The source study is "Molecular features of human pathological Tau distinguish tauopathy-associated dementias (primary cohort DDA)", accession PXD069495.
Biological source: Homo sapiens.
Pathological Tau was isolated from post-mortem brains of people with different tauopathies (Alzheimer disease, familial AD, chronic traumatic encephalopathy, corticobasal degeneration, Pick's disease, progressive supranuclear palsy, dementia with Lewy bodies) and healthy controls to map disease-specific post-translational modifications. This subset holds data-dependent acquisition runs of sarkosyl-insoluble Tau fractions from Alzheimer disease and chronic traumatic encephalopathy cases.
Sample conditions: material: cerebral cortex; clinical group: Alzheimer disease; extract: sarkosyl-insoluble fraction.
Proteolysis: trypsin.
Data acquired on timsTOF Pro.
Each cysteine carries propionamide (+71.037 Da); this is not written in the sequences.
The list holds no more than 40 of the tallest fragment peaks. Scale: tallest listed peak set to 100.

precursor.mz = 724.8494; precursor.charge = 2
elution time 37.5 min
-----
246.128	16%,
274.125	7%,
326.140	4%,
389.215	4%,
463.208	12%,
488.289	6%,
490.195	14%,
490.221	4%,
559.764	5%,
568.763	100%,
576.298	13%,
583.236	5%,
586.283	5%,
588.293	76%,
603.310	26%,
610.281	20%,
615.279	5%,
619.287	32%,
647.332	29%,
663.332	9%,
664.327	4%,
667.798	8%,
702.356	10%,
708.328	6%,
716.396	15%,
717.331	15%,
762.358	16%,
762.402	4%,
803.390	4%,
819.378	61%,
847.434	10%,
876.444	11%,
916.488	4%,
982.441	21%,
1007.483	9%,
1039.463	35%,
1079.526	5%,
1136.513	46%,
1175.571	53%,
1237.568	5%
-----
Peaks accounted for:
| m/z | ion |
|---|---|
| 588.293 | y11(2+) |
| 1175.571 | y11 |
| 246.128 | a2 |
| 876.444 | y8 |
| 663.332 | y6 |
| 1007.483 | y9 |
| 274.125 | b2 |
| 762.402 | y7 |
Peptide call: CVPAMNVNDSVTK (fairly confident)
Intensity explained: 25% | Bonds covered: 5 of 12 | Observed mass: 1447.684 Da | Specificity: one end was not made by the enzyme